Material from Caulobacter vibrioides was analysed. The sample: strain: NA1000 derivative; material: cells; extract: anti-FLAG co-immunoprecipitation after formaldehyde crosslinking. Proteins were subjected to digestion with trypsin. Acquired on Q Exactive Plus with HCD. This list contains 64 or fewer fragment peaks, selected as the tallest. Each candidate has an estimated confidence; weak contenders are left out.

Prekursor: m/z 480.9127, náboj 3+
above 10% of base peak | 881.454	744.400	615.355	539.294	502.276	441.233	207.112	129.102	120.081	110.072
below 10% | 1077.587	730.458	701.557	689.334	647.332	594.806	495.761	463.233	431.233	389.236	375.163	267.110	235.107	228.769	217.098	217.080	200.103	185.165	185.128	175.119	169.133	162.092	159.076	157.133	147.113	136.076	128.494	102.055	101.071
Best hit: FSEPVHEIAAQGR, probability 99%
Formula: C63H97N19O20; Calculated monoisotopic mass: 1439.7157 Da; Precursor mass error: +0.4 ppm; Bonds covered: 9 of 12; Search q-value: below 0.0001; Source protein: TetR-family transcriptional regulator (CCNA_01248, A0A0H3C8Z6); Protein's organism: Caulobacter vibrioides; Measured neutral mass: 1439.716 Da
Fragment ions: y1 = 175.119; y4 = 431.233; y5 = 502.276; y6 = 615.355; y7 = 744.400; y8 = 881.454; y8^2 = 441.233; y10 = 1077.587; y10^2 = 539.294; y12^2 = 647.332; b2 = 235.107; y11-18^2 = 594.806; b2-18 = 217.098; a2 = 207.112; internal IA-28 = 157.133; internal IA = 185.128; internal AQ = 200.103; internal SE = 217.080; internal HE = 267.110; internal EPVH = 463.233; imm Q = 101.071; imm E = 102.055; imm H = 110.072; imm F = 120.081